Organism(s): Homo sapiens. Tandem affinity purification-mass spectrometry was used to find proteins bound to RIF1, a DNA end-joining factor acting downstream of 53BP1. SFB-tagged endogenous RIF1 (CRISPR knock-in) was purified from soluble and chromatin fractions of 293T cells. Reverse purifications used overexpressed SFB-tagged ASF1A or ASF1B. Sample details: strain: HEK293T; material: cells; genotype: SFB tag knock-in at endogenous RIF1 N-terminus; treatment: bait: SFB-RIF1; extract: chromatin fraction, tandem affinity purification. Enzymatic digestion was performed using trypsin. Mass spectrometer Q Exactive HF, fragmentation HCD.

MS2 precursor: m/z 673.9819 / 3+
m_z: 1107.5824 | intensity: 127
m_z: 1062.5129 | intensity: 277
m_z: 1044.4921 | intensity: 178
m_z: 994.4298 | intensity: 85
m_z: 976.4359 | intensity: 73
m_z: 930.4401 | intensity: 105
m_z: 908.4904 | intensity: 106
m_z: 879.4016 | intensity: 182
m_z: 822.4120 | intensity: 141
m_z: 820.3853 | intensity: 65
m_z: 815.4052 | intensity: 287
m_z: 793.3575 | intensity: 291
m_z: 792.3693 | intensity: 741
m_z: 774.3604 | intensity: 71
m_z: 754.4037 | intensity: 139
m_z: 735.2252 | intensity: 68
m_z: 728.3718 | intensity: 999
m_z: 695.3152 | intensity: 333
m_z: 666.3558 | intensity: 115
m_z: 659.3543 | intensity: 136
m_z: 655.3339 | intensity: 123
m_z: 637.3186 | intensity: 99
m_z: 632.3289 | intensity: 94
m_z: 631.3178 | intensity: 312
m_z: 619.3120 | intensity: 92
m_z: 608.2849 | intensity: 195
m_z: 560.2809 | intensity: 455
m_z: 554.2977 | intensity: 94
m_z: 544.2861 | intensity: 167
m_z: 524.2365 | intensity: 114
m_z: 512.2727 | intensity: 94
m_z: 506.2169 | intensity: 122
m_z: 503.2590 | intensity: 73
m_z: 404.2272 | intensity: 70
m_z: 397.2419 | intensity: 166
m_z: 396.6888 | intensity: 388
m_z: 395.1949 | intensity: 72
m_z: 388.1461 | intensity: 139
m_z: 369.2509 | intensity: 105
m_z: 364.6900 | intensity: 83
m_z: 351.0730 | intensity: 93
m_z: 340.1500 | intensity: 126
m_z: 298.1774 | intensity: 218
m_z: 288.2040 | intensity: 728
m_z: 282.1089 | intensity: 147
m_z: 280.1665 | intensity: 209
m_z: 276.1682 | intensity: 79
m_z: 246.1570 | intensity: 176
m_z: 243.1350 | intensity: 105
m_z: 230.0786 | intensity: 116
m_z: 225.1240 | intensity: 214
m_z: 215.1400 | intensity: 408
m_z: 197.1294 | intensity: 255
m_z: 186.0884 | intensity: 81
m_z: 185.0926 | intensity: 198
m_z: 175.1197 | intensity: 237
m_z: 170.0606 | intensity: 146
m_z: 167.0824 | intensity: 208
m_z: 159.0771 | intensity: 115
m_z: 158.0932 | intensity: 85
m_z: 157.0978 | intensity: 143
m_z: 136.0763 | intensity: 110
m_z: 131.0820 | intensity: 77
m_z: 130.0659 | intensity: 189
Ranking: {"ELDPSLVSANDSPSGM[Oxidation]QTR": "99%"}
Modified residues: oxidation on M16 | Monoisotopic mass: 2018.9215 Da | Mass error: +1.2 ppm | Intensity explained: 52% | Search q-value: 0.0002 | Taxon: Homo sapiens | Observed mass: 2018.924 Da
Fragment ions:
- y1, 175.1197
- y2, 276.1682
- y3, 404.2272
- y5, 608.2849
- y6, 695.3152
- y7, 792.3693
- y7++, 396.6888
- y8, 879.4016
- y9, 994.4298
- b2, 243.1350
- b6, 655.3339
- b7, 754.4037
- y1-NH3, 158.0932
- y5-CH4SO, 544.2861
- y6-CH4SO, 631.3178
- y7-CH4SO, 728.3718
- y7-H2O, 774.3604
- y7-CH4SO++, 364.6900
- y8-CH4SO, 815.4052
- b2-H2O, 225.1240
- b3-H2O, 340.1500
- b5-H2O, 524.2365
- b6-H2O, 637.3186
- a2, 215.1400
- internal PSL-H2O, 280.1665
- internal PSL, 298.1774
- internal SAND, 388.1461